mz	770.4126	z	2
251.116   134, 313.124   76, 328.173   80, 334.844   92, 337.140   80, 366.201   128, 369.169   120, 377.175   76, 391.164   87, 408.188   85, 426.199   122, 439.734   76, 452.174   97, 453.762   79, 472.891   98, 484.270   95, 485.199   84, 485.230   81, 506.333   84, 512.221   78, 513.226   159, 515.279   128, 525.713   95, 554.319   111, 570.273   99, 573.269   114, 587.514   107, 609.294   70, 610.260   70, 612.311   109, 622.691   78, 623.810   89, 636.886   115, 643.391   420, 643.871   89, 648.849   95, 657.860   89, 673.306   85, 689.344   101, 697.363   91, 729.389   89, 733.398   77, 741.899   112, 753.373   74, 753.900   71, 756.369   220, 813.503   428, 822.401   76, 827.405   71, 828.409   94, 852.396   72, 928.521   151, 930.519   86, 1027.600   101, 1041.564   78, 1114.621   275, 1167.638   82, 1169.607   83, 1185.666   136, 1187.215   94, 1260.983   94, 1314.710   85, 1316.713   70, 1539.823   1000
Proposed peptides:
  GPAEASVDAVHFVLK: 99%
PTMs: none | Molecular formula: C70H110N18O21 | Monoisotopic mass: 1538.8093 Da | Mass error: +0.9 ppm | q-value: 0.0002 | Measured neutral mass: 1538.811 Da
Labelled peaks:
prec 1539.823
y7 813.503
y5 643.391
y10 1114.621
b6 513.226
y8 928.521
y11 1185.666
b5 426.199
y14^2+ 741.899
b7 612.311
y9 1027.600
y12-H2O^2+ 648.849
b14^2+ 697.363
y12^2+ 657.860
b5-H2O 408.188
y12 1314.710
y4 506.333
y11-H2O 1167.638
y14-NH3^2+ 733.398

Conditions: The sample analysed here came from Nicotiana benthamiana. Peptides were produced with trypsin as the protease.